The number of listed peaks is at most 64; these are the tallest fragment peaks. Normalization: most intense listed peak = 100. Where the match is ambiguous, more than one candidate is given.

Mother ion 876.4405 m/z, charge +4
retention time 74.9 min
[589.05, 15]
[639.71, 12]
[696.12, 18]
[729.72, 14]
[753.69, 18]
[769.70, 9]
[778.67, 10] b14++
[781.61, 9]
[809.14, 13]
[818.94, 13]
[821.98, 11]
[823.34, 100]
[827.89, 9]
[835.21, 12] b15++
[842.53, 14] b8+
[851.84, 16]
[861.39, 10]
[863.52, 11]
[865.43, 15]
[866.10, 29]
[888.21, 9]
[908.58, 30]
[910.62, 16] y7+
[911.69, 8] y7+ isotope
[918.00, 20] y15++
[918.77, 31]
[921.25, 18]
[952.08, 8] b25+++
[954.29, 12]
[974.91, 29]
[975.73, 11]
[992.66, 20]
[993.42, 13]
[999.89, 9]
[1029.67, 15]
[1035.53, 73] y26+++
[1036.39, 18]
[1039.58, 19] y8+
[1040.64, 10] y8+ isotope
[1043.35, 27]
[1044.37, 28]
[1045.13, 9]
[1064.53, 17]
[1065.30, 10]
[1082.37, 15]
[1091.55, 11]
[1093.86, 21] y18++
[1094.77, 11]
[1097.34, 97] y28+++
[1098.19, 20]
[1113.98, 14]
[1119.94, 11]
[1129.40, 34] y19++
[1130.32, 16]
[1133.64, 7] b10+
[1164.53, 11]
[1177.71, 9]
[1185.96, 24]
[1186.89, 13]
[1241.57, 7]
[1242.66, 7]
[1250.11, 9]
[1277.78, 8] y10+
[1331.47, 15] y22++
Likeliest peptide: TLGKEDVVYQLATHILSEEVTHEEMFENLK
P(correct): 99%
Explained intensity: 32%; Backbone bonds with an ion: 12 of 29; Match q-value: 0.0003; Precursor neutral mass: 3501.733 Da

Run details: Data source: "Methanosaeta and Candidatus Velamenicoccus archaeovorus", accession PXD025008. Sample conditions: run type: fraction series; organism: Methanosaeta and Candidatus Velamenicoccus archaeovorus (enrichment culture); material: cells; medium: methanogenic medium with limonene as carbon source; fraction: gel slice 10. Proteolytic enzyme: trypsin. Setup: LTQ Orbitrap Velos, CID. Fragment m/z values are accurate only to about 0.5.